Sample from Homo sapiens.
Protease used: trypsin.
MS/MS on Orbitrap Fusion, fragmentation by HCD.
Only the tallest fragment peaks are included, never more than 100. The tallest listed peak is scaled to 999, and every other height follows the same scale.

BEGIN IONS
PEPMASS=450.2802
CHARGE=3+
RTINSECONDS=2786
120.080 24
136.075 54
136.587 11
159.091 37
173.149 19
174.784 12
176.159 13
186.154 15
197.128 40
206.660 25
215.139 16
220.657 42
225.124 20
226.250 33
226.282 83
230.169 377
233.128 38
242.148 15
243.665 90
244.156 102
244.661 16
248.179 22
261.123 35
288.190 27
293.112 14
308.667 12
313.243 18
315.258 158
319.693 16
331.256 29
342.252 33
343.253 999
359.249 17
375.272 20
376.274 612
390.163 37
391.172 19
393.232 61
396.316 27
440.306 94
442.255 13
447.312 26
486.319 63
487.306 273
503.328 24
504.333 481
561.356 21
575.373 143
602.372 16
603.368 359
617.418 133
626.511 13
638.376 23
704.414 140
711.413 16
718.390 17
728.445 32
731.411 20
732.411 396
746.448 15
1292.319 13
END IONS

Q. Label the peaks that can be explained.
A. 376.274 (y1) | 504.333 (y2) | 617.418 (y3) | 343.253 (b1) | 440.306 (b2) | 603.368 (b3) | 732.411 (b4) | 359.249 (y1-NH3) | 486.319 (y2-H2O) | 487.306 (y2-NH3) | 244.156 (y2-NH3^2) | 728.445 (y4-H2O) | 315.258 (a1) | 575.373 (a3) | 704.414 (a4) | 233.128 (PY-CO internal) | 242.148 (LQ internal) | 261.123 (PY internal) | 293.112 (YE internal) | 390.163 (PYE internal) | 136.075 (Imm-Y) | 230.169 (whole tag)

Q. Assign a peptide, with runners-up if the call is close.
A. (tmt)-LPYELQK(tmt) 0.99